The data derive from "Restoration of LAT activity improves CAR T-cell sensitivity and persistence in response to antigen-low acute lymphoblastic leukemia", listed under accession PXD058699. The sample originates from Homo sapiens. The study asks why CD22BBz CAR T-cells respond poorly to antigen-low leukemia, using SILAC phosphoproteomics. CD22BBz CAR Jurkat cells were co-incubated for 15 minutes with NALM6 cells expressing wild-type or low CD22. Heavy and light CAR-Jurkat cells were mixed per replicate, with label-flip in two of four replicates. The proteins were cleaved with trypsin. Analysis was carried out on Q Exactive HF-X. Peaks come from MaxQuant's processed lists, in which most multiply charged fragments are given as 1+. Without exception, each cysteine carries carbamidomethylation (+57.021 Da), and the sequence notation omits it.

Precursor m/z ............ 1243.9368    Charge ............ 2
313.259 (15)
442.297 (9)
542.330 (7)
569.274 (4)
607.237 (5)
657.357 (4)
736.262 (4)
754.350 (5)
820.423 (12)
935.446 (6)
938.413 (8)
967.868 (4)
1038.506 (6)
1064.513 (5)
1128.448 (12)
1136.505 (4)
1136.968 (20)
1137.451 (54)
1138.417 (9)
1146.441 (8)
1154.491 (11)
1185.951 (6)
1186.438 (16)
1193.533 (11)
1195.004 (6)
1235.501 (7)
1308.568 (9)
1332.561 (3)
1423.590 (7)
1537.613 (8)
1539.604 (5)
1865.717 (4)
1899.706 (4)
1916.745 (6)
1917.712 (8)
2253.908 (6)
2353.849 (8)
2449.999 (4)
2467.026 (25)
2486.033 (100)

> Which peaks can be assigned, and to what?
313.259: y2, 820.423: y6, 1193.533: y9, 1308.568: y10, 1423.590: y11, 542.330: y4, 935.446: y7, 657.357: y5, 1865.717: y15-H3PO4

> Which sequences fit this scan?
QIDS[Phospho]S[Phospho]EEDDDEEDYDNDK[Label:2H(4)]R[Label:13C(6)], 99%

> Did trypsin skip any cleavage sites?
No.

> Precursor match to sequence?
Error in ppm: +1.0 (calculated m/z 1243.9355).